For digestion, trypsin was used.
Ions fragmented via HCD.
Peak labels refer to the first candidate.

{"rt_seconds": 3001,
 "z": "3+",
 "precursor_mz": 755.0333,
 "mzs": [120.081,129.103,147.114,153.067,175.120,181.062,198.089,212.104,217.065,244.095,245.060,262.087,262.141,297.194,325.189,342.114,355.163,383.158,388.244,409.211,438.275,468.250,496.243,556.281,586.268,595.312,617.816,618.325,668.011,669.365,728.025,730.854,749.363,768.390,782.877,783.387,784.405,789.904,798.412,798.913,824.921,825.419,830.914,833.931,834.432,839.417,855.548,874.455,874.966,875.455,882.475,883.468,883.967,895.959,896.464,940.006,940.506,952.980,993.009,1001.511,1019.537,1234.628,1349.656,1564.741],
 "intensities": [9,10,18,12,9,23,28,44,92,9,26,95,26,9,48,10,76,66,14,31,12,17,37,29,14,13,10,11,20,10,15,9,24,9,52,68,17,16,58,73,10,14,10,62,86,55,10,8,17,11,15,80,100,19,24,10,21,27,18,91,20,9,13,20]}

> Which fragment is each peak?
147.114 (y1 +K) | 262.141 (y2 +D) | 409.211 (y3 +F) | 556.281 (y4 +F) | 669.365 (y5 +L) | 882.475 (y7 +VN) | 1019.537 (y8 +H) | 1234.628 (y10 +SQ) | 617.816 (y10++) | 1349.656 (y11 +D) | 1564.741 (y13 +SQ) | 782.877 (y13++) | 839.417 (y14++ +L) | 895.959 (y15++ +I) | 952.980 (y16++ +N) | 1001.511 (y17++ +P) | 668.011 (y17+++) | 262.087 (b2 +M[+15.9949]N) | 586.268 (b5 +PNI) | 129.103 (y1-H2O) | 730.854 (y12-NH3++) | 830.914 (y14-NH3++) | 198.089 (b2-CH4SO) | 245.060 (b2-NH3) | 342.114 (b3-NH3) | 749.363 (p-NH3+++) | 325.189 (internal PNI) | 438.275 (internal PNIL) | 120.081 (imm(F)) | 896.464 (y15++ iso1)

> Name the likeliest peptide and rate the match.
{"M[+15.9949]NPNILSQDSQHVNLFFDK": "99%"}